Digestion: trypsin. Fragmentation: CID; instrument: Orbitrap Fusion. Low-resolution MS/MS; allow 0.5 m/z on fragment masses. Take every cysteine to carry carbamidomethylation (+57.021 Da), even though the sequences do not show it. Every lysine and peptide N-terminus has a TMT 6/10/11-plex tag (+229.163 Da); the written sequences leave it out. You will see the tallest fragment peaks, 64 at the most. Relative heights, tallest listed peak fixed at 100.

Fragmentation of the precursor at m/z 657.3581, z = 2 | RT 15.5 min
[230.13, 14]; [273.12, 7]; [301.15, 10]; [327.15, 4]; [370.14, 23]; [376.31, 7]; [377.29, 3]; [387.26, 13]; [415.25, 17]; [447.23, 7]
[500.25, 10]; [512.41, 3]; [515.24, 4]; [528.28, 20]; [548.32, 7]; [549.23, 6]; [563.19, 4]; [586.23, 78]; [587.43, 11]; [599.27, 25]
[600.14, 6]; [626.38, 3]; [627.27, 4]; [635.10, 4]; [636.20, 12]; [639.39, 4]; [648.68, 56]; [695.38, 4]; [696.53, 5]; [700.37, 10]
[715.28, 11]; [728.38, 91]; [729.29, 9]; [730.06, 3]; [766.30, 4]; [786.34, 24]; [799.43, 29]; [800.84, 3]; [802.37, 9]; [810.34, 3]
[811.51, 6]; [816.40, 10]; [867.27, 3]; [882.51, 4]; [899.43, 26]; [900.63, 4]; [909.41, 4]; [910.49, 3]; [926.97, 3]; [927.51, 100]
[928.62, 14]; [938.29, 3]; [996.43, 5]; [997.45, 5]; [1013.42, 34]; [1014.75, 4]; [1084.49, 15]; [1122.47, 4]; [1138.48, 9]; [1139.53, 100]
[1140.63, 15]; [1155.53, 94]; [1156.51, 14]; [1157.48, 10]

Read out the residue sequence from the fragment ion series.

Neutral precursor mass: 1312.702 Da, from m/z 657.3581 at charge 2+.

Start at 19.018 (water plus a proton) and follow the y series from the C-terminus:
y? 515.24: +496.22 = an unread stretch
y? 586.23: +70.99 = A
y? 715.28: +129.05 = E
y? 786.34: +71.06 = A
y? 899.43: +113.09 = L/I
y? 1013.42: +113.99 = N
Last y ion to whole peptide (MH+): 300.29 = A with the terminal +229.16

Take a proton (1.007) as the start and read the b series from the N-terminus:
b1 301.15: +300.14 = A with the terminal +229.16
b2 415.25: +114.10 = N
b3 528.28: +113.03 = L/I
b4 599.27: +70.99 = A
b5 728.38: +129.11 = E
b6 799.43: +71.05 = A
b7 927.51: +128.08 = Q
b9 1139.53: +212.02 = a gap that fits D + P, or L/I + V (order open)
Remainder from the last b ion to MH+ minus water: 156.17 = R

Partial sequence: ANLAEAQ<212.02>R. Mass does not tell L from I, so L stands for either.

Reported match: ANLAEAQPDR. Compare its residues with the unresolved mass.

212.02 = PD (calculated 212.080)
Calculated mass 1312.694 Da; observed 1312.702 Da.

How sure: 0.99
What each peak is: {"301.15": "b(1)", "370.14": "y(3)-NH3", "387.26": "a(2)", "415.25": "b(2)", "500.25": "a(3)", "515.24": "y(4)", "528.28": "b(3)", "586.23": "y(5)", "587.43": "y(5) M+1", "599.27": "b(4)", "600.14": "b(4) M+1", "648.68": "precursor-H2O^2+", "700.37": "a(5)", "715.28": "y(6)", "728.38": "b(5)", "729.29": "b(5) M+1", "786.34": "y(7)", "799.43": "b(6)", "899.43": "y(8)", "909.41": "b(7)-H2O", "927.51": "b(7)", "928.62": "b(7) M+1", "1013.42": "y(9)", "1122.47": "b(9)-NH3", "1139.53": "b(9)", "1140.63": "b(9) M+1"}